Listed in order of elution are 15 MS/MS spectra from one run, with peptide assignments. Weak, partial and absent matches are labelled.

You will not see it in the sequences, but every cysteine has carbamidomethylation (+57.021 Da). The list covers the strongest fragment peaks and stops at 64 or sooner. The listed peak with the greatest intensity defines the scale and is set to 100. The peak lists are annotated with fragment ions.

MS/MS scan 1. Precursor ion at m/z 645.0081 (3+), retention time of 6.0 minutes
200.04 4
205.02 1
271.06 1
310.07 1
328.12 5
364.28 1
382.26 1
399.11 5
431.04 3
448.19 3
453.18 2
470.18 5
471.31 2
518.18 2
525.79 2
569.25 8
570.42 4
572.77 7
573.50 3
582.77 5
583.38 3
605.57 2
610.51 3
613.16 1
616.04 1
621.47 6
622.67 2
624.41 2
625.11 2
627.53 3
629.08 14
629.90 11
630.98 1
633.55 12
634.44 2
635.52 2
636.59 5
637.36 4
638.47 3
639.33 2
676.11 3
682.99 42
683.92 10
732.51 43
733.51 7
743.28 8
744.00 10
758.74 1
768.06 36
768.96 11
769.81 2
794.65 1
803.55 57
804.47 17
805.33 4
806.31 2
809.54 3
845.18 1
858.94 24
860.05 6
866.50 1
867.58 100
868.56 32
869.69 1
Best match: unassigned

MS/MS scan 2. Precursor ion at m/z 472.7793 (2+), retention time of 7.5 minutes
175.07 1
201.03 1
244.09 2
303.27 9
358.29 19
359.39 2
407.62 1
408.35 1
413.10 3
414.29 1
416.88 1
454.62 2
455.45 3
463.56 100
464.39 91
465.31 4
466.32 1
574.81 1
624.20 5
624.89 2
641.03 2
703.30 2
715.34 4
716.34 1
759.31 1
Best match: no confident match

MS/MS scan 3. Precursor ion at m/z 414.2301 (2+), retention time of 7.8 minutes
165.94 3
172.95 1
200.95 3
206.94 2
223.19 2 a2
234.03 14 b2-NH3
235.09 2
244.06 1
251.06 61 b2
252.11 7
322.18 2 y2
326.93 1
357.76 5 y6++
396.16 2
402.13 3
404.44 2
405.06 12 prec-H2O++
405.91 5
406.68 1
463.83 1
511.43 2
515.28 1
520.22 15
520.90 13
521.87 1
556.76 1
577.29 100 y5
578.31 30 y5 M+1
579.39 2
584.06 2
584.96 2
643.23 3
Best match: IHPTGFR (0.55) / something else (0.45)

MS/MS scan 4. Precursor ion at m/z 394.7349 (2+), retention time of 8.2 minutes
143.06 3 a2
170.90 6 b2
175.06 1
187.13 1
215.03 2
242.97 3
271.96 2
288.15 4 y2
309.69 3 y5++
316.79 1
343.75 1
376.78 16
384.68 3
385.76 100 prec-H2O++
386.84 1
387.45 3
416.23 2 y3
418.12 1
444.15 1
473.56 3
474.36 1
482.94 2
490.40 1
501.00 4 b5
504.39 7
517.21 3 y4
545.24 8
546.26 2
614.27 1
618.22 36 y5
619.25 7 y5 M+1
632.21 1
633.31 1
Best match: AVTTQLR (0.80) / something else (0.20)

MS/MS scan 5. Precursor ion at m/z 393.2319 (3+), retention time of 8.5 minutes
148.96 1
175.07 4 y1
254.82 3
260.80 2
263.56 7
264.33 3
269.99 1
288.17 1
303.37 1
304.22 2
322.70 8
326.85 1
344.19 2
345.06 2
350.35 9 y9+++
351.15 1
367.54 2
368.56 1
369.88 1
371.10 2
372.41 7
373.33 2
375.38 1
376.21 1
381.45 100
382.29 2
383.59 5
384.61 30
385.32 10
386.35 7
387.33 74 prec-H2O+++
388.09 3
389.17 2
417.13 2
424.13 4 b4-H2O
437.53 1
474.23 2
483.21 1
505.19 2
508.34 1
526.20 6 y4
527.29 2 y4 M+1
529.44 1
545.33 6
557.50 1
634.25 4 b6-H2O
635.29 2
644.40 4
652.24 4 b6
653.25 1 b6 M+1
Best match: EGRVPLHTLR (0.85) / something else (0.15)
Molecular formula: C51H88N18O14 | Residues whose order the peaks leave open: G2-L6, H7-L9

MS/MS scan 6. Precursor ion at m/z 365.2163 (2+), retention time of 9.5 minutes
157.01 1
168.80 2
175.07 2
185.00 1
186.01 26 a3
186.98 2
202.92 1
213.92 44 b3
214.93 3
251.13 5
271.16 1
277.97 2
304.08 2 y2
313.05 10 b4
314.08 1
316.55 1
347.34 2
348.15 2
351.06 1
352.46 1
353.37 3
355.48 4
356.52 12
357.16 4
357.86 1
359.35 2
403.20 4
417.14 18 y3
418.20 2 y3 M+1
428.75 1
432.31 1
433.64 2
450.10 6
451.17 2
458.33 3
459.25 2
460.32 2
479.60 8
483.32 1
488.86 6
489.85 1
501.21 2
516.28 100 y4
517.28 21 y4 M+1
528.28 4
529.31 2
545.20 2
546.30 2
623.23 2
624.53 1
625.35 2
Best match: VGGVIER (0.15) / VGGVLER (0.15) / something else (0.70)
The I/L forms fit the peaks equally well.

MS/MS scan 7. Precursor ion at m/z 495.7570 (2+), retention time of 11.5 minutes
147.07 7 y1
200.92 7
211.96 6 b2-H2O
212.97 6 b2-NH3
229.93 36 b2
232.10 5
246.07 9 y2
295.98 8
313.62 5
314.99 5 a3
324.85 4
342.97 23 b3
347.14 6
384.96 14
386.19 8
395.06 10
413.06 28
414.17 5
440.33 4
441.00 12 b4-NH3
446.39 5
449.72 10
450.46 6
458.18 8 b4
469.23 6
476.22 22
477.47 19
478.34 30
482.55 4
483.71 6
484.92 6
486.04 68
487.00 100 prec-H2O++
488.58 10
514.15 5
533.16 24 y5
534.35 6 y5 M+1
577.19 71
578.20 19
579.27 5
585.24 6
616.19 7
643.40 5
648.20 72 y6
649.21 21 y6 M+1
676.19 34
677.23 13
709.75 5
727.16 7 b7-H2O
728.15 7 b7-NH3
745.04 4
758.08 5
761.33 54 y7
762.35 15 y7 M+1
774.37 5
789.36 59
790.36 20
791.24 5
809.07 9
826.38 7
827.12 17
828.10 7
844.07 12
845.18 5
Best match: DNLDSTVVK (0.65) / something else (0.35)

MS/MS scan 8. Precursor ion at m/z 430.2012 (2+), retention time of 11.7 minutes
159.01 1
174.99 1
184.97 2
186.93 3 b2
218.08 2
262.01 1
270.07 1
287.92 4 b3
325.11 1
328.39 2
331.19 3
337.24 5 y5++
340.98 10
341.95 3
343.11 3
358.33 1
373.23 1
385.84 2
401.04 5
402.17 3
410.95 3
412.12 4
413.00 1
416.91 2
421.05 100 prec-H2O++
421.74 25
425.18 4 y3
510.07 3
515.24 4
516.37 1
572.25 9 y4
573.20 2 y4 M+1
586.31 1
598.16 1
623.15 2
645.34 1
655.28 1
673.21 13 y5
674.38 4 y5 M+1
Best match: DATFYSR (0.85) / something else (0.15)
Molecular formula: C38H54N10O13 | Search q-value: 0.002 | Protein: Adenosylhomocysteinase (ahcY, B2U774) | Residues: 179-185 | Residues whose order the peaks leave open: D1-A2, Y5-R7

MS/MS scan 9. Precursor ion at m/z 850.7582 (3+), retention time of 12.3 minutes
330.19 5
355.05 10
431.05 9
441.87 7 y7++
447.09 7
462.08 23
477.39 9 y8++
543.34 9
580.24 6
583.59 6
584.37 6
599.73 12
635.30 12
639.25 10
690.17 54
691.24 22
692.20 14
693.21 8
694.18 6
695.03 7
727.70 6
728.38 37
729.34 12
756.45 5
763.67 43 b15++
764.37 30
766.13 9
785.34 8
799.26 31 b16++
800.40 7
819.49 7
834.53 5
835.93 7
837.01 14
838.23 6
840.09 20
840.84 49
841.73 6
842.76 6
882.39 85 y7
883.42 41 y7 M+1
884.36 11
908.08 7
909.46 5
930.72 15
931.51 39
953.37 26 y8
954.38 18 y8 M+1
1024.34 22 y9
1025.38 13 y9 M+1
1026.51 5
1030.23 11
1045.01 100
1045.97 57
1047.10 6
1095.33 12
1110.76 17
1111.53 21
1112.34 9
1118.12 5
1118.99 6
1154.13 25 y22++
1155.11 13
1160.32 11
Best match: NEGTIPSSIILSAQDAAELQYDSK (0.55) / something else (0.45)

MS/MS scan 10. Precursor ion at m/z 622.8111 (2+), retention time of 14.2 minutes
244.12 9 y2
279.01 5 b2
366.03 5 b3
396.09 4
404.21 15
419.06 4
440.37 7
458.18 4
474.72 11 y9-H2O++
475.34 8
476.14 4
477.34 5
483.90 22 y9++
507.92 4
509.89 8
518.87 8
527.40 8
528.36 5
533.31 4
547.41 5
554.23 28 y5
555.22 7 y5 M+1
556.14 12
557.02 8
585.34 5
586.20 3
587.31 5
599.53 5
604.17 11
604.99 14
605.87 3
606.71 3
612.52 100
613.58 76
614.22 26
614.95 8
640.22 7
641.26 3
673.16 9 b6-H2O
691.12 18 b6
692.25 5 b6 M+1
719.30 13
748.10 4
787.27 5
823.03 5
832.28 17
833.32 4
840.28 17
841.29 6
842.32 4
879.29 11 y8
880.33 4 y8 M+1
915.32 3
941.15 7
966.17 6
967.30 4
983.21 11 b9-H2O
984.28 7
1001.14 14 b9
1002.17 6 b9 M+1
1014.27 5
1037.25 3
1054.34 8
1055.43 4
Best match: YDSPEVPNVPK (0.30) / something else (0.70)

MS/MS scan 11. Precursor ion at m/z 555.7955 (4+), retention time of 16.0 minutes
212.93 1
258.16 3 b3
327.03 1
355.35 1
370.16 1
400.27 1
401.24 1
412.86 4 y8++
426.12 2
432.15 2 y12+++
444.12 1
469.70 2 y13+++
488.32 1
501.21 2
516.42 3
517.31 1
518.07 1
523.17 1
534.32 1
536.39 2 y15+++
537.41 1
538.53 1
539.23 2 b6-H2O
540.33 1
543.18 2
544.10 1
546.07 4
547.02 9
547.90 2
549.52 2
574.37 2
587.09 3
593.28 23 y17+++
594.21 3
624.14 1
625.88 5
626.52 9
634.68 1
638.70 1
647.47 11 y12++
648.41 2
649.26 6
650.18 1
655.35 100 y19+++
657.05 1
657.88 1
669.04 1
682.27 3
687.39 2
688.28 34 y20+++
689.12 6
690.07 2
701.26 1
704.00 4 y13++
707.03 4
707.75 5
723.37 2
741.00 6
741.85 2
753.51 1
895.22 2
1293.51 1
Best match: TGVSVLGTVLPEKDDHATPGAR (0.99)
Molecular formula: C95H158N28O33 | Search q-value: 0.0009 | Protein: Citrate synthase (prpC, A0A2P4RE38) | Residues: 112-133 | Residues whose order the peaks leave open: T1-G2, S4-V5, L6-G7, T8-V9, P11-D14, D15-R22

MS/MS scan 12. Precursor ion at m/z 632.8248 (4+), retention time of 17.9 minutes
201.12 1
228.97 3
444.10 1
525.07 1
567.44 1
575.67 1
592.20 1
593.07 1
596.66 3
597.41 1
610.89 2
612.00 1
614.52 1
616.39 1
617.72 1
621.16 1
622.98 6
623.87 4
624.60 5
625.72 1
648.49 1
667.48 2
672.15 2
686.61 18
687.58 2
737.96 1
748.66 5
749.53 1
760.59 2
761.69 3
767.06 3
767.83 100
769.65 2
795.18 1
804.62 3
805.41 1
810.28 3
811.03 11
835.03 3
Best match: no reliable match

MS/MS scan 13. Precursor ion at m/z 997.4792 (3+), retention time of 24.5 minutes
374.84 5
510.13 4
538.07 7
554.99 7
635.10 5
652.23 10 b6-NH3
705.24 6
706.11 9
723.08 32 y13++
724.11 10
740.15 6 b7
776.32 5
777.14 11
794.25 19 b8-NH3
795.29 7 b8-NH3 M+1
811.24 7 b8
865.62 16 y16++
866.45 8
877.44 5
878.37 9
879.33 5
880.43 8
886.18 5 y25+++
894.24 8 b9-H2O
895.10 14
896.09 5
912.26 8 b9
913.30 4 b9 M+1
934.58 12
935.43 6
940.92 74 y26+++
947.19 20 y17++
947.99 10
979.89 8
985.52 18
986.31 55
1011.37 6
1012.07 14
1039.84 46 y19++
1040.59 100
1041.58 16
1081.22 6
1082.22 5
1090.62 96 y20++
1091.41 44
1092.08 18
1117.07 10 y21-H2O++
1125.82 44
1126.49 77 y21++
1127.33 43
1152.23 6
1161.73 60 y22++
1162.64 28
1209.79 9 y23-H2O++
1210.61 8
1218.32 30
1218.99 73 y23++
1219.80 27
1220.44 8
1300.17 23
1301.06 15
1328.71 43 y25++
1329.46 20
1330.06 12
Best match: GNYGYNAATGEYGDLVEMGVLDPTKVTR (0.90)
Molecular formula: C130H200N34O45S | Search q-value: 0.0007 | Residues whose order the peaks leave open: G1-N2, G4-Y5, G10-E11, G13-L15, V16-R28

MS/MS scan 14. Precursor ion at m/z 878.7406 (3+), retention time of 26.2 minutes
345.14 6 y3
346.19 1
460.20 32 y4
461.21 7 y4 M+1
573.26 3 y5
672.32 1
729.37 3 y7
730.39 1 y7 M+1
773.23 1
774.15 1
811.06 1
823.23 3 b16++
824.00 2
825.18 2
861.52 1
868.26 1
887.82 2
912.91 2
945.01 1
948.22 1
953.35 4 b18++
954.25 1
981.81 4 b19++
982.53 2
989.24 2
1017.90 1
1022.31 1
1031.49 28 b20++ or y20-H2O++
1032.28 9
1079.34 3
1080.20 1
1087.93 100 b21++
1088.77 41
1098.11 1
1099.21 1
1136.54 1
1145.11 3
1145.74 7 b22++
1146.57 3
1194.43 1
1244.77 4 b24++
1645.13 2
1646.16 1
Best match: GNYGYNAATGEYGDLVEMGVLDPTK (0.90)
Molecular formula: C115H172N28O41S | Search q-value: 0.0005 | Residues whose order the peaks leave open: G1-V16, E17-M18, P23-T24

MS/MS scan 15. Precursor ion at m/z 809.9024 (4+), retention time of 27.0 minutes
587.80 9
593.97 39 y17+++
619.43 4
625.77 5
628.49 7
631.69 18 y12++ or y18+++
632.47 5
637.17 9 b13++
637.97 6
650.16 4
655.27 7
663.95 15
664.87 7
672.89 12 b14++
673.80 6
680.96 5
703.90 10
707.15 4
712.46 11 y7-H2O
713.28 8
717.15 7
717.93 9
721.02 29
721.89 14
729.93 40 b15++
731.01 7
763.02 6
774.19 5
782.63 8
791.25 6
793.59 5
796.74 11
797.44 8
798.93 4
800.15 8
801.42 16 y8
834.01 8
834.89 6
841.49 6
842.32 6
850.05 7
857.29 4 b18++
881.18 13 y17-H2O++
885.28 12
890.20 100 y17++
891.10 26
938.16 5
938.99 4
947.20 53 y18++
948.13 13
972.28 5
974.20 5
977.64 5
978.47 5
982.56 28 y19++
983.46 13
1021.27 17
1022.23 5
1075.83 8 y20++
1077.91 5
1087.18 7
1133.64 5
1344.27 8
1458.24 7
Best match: DKGSGANGGDLDWANPGTYVPEFSAALTGLKK (0.90)
Molecular formula: C143H218N38O48 | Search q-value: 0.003 | Residues whose order the peaks leave open: D1-D12, P16-T18, Y19-S24, A25-K32

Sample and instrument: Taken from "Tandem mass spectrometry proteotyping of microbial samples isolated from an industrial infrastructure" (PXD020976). Microbial isolates from water of two industrial radionuclide storage pools were cultured and identified by tandem mass spectrometry proteotyping (phylopeptidomics). Each isolate proteome was analysed to determine its taxonomy, with no experimental comparison between conditions. Cell pellets lysed in LDS buffer with bead-beating, short SDS-PAGE migration, in-gel trypsin digestion, nanoLC C18 gradient, LTQ-Orbitrap XL MS/MS. Peptides were produced with trypsin as the protease. Expect fragment mass errors of up to 0.5 m/z.